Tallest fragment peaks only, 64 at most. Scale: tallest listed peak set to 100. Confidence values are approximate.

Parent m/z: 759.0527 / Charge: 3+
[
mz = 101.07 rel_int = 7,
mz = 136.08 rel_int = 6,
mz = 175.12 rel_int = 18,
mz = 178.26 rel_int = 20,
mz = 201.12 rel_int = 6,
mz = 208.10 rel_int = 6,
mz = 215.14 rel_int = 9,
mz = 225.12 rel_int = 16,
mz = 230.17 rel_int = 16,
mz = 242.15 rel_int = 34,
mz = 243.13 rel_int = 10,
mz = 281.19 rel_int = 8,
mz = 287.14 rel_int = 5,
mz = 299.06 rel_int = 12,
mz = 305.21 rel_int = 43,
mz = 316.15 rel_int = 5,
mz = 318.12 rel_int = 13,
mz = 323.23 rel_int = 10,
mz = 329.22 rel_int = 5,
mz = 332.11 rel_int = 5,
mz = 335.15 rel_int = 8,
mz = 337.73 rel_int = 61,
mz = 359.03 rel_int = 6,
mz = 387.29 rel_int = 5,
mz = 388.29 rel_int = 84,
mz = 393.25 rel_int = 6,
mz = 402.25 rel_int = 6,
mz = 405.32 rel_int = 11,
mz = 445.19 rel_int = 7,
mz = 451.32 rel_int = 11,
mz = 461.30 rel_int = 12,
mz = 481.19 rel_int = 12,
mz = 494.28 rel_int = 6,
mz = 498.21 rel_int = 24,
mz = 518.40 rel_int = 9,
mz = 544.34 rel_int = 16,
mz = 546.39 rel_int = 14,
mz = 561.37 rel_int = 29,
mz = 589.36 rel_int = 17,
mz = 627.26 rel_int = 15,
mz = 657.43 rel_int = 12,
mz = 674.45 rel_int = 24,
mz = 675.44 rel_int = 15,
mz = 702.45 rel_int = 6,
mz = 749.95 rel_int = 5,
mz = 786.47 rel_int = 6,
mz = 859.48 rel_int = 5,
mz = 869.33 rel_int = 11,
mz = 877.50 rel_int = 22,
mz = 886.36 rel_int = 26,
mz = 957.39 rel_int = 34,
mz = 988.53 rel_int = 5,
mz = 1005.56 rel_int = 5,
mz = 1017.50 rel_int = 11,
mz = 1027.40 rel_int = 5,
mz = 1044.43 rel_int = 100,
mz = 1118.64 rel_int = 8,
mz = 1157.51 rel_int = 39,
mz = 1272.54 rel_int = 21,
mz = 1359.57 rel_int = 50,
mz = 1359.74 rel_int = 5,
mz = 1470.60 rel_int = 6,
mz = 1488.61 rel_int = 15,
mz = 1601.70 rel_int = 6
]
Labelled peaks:
ion	m/z
y1	175.12
y2	335.15
y3	498.21
y4	627.26
y6	886.36
y7	957.39
y8	1044.43
y9	1157.51
y10	1272.54
y11	1359.57
y12	1488.61
y13	1601.70
y14^2	1017.50
b2	242.15
b3	674.45
b3^2	337.73
b7	1118.64
y2-17	318.12
y3-17	481.19
y6-17	869.33
y8-17	1027.40
y12-18	1470.60
b2-17	225.12
b3-17	657.43
b3-17^2	329.22
int. IS	201.12
int. LE-28	215.14
int. LE	243.13
int. SAQ	287.14
int. SDI	316.15
int. ESD	332.11
int. LESD	445.19
int. K[TMTpro]L-28	518.40
int. K[TMTpro]L	546.39
int. QK[TMTpro]	561.37
int. K[TMTpro]LE	675.44
immonium Q	101.07
immonium Y	136.08
intact tag	305.21
Top hit: IQK[TMTpro]LESDISAQMEYC[Carbamidomethyl]R
Estimated confidence: 0.99
PTMs: a TMTpro tag on K3 and carbamidomethylation on C15
Chemical formula: C90[13C]7H160N24[15N]2O32S2
Monoisotopic mass: 2274.1309 Da
Precursor error: +2.4 ppm
Matched intensity: 71%
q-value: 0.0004
From protein: Fibrinogen beta chain (Fgb, Q8K0E8)
Location: 199-214
Species: Mus musculus
Precursor neutral mass: 2274.136 Da
Order not fixed by the main ion series: I1-Q2, Q11-M12

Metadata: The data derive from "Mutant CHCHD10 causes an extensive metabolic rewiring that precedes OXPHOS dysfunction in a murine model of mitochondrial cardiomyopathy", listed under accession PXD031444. Taxonomy: Mus musculus. Sample conditions: material: heart. Digest: trypsin. The instrument in this experiment was Orbitrap Fusion Lumos; ions were fragmented by HCD.